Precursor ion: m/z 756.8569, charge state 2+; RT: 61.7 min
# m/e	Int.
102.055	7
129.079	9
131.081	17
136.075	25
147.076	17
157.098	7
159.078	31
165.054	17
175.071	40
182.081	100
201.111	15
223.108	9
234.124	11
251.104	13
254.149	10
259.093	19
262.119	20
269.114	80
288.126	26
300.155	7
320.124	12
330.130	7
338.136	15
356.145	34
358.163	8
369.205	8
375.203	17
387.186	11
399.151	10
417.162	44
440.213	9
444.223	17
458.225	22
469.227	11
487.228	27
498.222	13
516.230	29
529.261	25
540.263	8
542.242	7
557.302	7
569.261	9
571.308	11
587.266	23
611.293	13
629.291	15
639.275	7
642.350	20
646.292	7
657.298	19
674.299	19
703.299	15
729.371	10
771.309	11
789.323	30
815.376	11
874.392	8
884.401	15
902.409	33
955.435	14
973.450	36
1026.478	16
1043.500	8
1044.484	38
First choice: SAEEVASDIAALSSY (99%)
Theoretical neutral mass: 1511.6991 Da; Error: +0.1 ppm; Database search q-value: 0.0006; Termini: one end was not made by the enzyme; Order not shown by the fragments: S1-A2
Matched peaks: 102.055 (imm(E)) | 131.081 (a2) | 136.075 (imm(Y)) | 147.076 (int(SS-CO)) | 159.078 (b2) | 175.071 (int(SS)) | 182.081 (y1) | 251.104 (y2-H2O) | 259.093 (int(EE)) | 269.114 (y2) | 300.155 (int(EVA)) | 330.130 (int(AEE)) | 338.136 (y3-H2O) | 356.145 (y3) | 358.163 (int(EEV)) | 387.186 (int(EVAS)) | 399.151 (b4-H2O) | 417.162 (b4) | 469.227 (y4) | 498.222 (b5-H2O) | 516.230 (b5) | 540.263 (y5) | 569.261 (b6-H2O) | 587.266 (b6) | 674.299 (b7) | 771.309 (b8-H2O) | 789.323 (b8) | 884.401 (b9-H2O) | 902.409 (b9) | 955.435 (b10-H2O) | 973.450 (b10) | 1026.478 (b11-H2O) | 1044.484 (b11)

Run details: Proteins were cut into peptides with trypsin.